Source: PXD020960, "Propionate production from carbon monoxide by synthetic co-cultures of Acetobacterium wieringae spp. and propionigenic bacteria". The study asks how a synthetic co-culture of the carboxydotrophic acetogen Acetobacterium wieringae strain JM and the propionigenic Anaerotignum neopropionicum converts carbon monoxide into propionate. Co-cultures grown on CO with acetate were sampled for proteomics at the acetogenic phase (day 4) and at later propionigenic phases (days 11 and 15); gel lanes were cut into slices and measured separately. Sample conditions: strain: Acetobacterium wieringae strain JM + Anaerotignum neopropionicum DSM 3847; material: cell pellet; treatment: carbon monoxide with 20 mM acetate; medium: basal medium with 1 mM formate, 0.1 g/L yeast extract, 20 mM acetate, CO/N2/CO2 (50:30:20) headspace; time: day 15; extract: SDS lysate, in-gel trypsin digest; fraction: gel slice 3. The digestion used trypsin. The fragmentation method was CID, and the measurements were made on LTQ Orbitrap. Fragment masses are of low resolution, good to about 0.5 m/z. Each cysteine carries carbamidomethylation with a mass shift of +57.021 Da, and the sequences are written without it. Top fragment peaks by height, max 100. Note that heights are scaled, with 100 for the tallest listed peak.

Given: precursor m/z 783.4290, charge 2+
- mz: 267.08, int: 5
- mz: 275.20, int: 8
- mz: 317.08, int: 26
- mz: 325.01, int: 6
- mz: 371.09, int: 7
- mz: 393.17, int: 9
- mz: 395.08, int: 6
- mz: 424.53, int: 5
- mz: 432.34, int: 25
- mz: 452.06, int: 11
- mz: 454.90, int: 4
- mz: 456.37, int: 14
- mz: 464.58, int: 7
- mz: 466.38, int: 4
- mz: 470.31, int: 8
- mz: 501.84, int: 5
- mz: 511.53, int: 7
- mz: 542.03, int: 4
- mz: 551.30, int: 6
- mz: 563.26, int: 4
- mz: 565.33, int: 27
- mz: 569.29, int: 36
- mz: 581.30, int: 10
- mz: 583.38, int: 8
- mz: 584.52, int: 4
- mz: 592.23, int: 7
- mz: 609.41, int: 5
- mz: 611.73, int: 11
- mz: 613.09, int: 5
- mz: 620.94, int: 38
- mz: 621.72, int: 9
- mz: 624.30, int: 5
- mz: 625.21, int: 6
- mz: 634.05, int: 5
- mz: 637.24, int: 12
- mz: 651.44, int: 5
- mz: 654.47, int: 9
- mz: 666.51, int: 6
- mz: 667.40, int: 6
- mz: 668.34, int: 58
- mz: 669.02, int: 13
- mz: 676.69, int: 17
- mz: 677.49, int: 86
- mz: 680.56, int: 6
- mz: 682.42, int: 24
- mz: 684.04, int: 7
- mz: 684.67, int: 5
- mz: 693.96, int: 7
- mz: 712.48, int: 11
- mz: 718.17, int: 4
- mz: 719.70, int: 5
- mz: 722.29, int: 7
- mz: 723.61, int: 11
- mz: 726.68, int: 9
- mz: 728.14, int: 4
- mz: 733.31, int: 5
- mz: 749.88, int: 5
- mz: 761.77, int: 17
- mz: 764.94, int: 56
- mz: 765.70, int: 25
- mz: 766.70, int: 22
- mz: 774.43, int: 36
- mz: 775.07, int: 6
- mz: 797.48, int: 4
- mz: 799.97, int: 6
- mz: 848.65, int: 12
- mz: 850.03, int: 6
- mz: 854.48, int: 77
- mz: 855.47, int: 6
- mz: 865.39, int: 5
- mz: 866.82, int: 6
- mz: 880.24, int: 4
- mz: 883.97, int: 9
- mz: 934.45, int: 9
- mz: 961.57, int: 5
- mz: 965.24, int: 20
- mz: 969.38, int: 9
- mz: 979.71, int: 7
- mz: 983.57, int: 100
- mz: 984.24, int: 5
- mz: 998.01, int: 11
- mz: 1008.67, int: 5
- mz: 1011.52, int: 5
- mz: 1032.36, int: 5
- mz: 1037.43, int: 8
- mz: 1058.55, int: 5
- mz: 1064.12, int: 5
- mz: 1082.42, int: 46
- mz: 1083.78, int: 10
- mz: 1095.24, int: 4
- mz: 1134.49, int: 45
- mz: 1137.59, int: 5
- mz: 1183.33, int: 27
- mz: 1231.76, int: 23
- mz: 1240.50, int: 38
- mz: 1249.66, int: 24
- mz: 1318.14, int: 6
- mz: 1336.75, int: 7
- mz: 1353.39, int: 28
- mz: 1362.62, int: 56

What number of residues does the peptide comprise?
Residue count: 15.

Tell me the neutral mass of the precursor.
The calculation (m/z − 1.00728) × 2 returns 1564.843 Da.

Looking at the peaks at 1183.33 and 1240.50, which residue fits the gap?
Peak-to-peak difference 57.17; matches glycine (G), residue mass 57.02.

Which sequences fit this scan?
IVLGTVEGDIHDIGK 99%

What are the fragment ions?
  317.08 y3
  432.34 y4
  569.29 y5
  682.42 y6
  854.48 y8
  983.57 y9
  1082.42 y10
  1183.33 y11
  592.23 y11++
  1240.50 y12
  620.94 y12++
  1353.39 y13
  677.49 y13++
  583.38 b6
  712.48 b7
  1134.49 b11
  1249.66 b12
  1362.62 b13
  565.33 b6-H2O
  774.43 parent-H2O++
  855.47 y8 M+1

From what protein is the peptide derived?
Corrinoid protein (LNN31_16075, A0ABY6HCQ3, Acetobacterium wieringae), residues 96 to 110; it is shared, with other genes numbering 2.

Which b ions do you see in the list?
b6, b7, b11, b12 and b13.